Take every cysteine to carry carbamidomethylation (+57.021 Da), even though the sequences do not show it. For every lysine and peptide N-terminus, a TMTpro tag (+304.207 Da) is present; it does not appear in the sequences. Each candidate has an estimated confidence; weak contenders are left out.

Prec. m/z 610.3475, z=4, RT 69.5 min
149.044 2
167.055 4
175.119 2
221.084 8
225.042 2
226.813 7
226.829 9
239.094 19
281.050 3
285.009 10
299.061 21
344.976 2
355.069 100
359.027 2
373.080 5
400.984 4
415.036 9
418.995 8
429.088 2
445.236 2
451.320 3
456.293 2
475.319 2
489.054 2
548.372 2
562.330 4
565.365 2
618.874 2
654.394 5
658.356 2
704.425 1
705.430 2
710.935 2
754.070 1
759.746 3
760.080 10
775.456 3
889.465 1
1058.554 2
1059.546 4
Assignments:
175.119  y1+
445.236  y8++
456.293  b3++
562.330  b5++
618.874  b6++
654.394  b7++
658.356  y12++
710.935  b8++
775.456  b9++
889.465  y8+
Possible sequences:
1. SSKPDLAIEVAMEAGRR, 90%
PTMs: only the fixed ones | Chemical formula: C92[13C]14H182N26[15N]4O32S | Share of listed intensity explained: 9% | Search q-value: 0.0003 | Stretches of unproven order: S1-K3, P4-D5, V10-R16

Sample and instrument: Digestion protease: trypsin. Data were collected on Orbitrap Fusion Lumos.